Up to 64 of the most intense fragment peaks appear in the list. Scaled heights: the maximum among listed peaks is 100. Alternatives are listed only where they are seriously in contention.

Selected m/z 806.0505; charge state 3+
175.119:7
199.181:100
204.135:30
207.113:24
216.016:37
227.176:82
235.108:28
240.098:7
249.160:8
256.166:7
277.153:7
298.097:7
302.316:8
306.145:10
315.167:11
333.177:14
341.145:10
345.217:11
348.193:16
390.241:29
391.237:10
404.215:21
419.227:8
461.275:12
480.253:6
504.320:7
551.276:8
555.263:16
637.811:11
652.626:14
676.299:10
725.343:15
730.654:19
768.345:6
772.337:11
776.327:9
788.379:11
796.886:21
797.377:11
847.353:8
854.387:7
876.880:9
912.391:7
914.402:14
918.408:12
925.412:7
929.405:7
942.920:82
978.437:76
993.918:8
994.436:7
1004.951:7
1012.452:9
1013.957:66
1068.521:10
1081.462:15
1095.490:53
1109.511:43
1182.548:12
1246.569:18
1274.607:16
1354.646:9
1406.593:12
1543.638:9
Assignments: 204.135 y2, 333.177 y3, 404.215 y4, 551.276 y5, 725.343 y7, 854.387 y8, 925.412 y9, 1012.452 y10, 1109.511 y11, 555.263 y11^2, 1246.569 y12, 1406.593 y13, 1543.638 y14, 772.337 y14^2, 914.402 y17^2, 942.920 y18^2, 978.437 y19^2, 1013.957 y20^2, 1095.490 y21^2, 227.176 b2, 390.241 b3, 461.275 b4, 315.167 y3-H2O, 994.436 y10-H2O, 876.880 y16-H2O^2, 1004.951 y20-H2O^2, 199.181 a2, 207.113 int. YA-CO, 235.108 int. YA, 249.160 int. LY-CO, 277.153 int. LY, 298.097 int. HC[Carbamidomethyl], 306.145 int. YAA, 348.193 int. LYA, 419.227 int. LYAA
Likeliest peptide: LLYAAGGNLHC[Carbamidomethyl]HPSAESSFAEGK
Confidence in the match: 99%
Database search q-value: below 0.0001 | Precursor neutral mass: 2415.130 Da | Stretches of unproven order: G7-L9, G22-K23

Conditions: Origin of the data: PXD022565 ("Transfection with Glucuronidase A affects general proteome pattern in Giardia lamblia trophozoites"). Origin (species): Giardia duodenalis assemblage B. Sample conditions: strain: WBC6; material: trophozoites; genotype: wild type (untransfected); medium: modified TYI-S-33. The enzyme used for digestion was trypsin. Acquisition details: instrument Q Exactive HF, fragmentation HCD.